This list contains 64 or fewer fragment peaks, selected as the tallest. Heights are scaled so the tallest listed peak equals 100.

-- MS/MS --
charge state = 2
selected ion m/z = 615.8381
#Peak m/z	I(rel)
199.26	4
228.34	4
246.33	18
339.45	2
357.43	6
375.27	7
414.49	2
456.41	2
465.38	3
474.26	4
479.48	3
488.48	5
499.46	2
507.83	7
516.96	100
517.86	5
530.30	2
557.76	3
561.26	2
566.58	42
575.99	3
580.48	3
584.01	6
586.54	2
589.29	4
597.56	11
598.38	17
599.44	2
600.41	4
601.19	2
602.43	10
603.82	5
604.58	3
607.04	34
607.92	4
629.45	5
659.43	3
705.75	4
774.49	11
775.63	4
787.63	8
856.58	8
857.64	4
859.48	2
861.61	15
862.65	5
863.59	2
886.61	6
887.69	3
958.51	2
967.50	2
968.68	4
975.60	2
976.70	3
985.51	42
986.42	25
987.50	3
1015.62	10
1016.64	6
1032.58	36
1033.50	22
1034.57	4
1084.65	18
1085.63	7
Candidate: VVGNSGDKVEVK (prob. 99%)
PTMs: none | Elemental formula: C52H91N15O19 | Explained intensity: 73% | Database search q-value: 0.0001 | Measured neutral mass: 1229.662 Da | Order not fixed by the main ion series: G6-D7, K8-V9
Ion assignments: y2 246.33, y3 375.27, y5 602.43, y7 774.49, y8 861.61, y9 975.60, y10 1032.58, y10^2 516.96, y11^2 566.58, b2 199.26, b7 629.45, b9 856.58, b10 985.51, b11 1084.65, y4-H2O 456.41, y9-NH3 958.51, y10-NH3 1015.62, b10-H2O 967.50, prec-H2O^2 607.04, y7 iso1 775.63, b9 iso1 857.64, y8 iso1 862.65, b10 iso1 986.42, y10-NH3 iso1 1016.64, y10 iso1 1033.50, b11 iso1 1085.63

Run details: The study's record names Bathymodiolus thermophilus and Bathymodiolus azoricus. Conditions of this sample: material: gill tissue. For digestion, trypsin was used. Fragments were measured at unit resolution, so match them within 0.5 m/z.